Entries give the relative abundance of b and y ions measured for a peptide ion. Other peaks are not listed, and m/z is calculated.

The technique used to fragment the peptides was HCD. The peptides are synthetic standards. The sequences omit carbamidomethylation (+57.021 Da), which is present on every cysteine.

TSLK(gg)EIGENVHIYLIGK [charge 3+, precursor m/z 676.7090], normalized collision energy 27
147.113 123 y1
189.087 247 b2
204.134 407 y2
302.171 25 b3
317.218 136 y3
422.258 185 y7++
430.302 74 y4
471.792 49 y8++
528.814 123 y9++
543.775 25 b9++
544.309 271 b4
593.366 247 y5
621.846 814 y11++
661.839 99 b11++
673.352 136 b5
678.388 641 y12++
706.450 210 y6
718.381 99 b12++
742.909 999 y13++
786.436 160 b6
799.912 123 b13++
843.509 407 y7
856.454 185 b14++
863.978 913 y14++
912.996 74 b15++
920.520 345 y15++
941.507 49 b16++
942.577 49 y8
964.036 62 y16++
972.500 62 b8
1056.620 49 y9
1086.543 49 b9
1185.611 74 b10
1242.684 111 y11
1355.768 25 y12
1484.811 25 y13

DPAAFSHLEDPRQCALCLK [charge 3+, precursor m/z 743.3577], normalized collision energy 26
284.124 20 b3
355.161 20 b4
573.300 999 y9++
726.321 10 b7
820.406 10 y13++
863.922 30 y14++
937.456 40 y15++
968.447 50 b9
972.975 20 y16++
1083.474 280 b10

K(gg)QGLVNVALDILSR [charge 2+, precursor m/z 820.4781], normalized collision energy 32
175.119 50 y1
262.151 70 y2
371.204 220 b2
375.235 90 y3
428.225 70 b3
488.319 210 y4
541.309 170 b4
603.346 130 y5
640.378 140 b5
699.409 20 y13++
716.430 120 y6
754.421 50 b6
787.467 440 y7
853.489 90 b7
886.536 180 y8
924.526 40 b8
1000.579 579 y9
1037.610 30 b9
1099.647 490 y10
1152.637 30 b10
1212.731 120 y11
1265.721 20 b11
1269.753 999 y12
1397.811 140 y13